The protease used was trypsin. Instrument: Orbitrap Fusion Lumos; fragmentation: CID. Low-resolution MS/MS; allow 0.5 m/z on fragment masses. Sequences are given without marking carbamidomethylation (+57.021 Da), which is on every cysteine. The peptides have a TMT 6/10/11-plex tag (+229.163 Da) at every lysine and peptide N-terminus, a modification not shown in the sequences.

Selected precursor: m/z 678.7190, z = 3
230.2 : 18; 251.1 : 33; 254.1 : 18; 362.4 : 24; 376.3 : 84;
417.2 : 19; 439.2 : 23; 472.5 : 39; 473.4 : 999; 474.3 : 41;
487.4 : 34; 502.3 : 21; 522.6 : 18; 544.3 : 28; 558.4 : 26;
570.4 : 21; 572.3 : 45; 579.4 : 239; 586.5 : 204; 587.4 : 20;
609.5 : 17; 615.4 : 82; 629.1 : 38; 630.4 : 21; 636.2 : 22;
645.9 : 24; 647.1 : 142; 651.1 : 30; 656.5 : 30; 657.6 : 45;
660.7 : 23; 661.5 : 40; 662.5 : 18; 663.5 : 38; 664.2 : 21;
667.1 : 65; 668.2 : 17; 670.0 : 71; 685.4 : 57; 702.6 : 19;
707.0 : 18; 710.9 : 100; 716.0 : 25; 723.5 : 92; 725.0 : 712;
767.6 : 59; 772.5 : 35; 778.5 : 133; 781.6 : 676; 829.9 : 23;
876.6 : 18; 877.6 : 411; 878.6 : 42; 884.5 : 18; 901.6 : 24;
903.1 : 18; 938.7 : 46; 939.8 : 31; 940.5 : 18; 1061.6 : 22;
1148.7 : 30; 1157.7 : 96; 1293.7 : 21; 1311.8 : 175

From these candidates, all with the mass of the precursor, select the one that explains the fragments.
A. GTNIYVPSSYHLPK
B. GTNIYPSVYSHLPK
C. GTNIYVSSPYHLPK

Answer: A

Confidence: near certain
Interpreted peaks:
473.4,y2
725.0,b11(2+)
781.6,b12(2+)
877.6,b6
579.4,y8(2+)
586.5,y3
1311.8,b10
778.5,b5
710.9,y10(2+)
1157.7,y8
723.5,y4
376.3,y1
615.4,b4
878.6,b6 iso1
629.1,y9(2+)
772.5,b12-18(2+)
487.4,y6(2+)
656.5,b10(2+)
1148.7,b9
716.0,b11-18(2+)
362.4,y4(2+)
829.9,b13(2+)
1061.6,b8
502.3,b3
570.4,y8-18(2+)
1293.7,b10-18
587.4,y3 iso1